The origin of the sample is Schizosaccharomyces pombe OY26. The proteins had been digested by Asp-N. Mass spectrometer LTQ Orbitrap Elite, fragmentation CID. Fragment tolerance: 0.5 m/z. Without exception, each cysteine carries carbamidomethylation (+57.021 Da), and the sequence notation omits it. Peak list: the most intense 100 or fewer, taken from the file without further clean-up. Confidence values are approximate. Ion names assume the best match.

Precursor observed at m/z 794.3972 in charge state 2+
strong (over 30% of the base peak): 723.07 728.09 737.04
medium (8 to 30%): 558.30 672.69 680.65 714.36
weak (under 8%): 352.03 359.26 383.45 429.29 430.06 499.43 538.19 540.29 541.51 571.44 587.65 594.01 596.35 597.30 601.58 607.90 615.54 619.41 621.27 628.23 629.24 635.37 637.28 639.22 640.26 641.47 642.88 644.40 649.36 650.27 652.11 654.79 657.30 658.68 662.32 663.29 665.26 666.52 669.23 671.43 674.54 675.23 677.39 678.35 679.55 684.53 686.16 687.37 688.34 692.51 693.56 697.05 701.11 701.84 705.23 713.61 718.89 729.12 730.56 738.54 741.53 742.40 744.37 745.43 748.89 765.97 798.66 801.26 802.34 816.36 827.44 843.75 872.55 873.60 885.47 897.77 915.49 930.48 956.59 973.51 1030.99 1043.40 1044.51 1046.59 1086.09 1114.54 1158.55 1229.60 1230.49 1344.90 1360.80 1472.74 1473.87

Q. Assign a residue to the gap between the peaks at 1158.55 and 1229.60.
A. Between the peaks lies a gap of 71.05, matching alanine (A), for which the residue mass is 71.04.

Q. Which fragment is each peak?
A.
- 1158.55: y12
- 1229.60: y13
- 672.69: y14²⁺
- 359.26: b3
- 558.30: b5
- 657.30: b6
- 714.36: b7
- 872.55: b9
- 973.51: b10
- 680.65: b14²⁺
- 540.29: b5-H2O
- 728.09: y15-H2O²⁺ or b15-H2O²⁺
- 737.04: y15²⁺ or b15²⁺
- 1230.49: y13 iso1

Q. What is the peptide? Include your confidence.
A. DKDAKVGSATAEEGIP (prob. 98%)

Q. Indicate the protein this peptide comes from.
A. Phosphoglycerate kinase (pgk1, O60101), residues 290 to 305.

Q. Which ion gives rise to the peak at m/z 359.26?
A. The signal at m/z 359.26 corresponds to b3, namely the first 3 residues (DKD), charge 1+.

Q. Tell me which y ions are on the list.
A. y12, y13 and y14.

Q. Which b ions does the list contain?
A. b3, b5, b6, b7, b9, b10 and b14.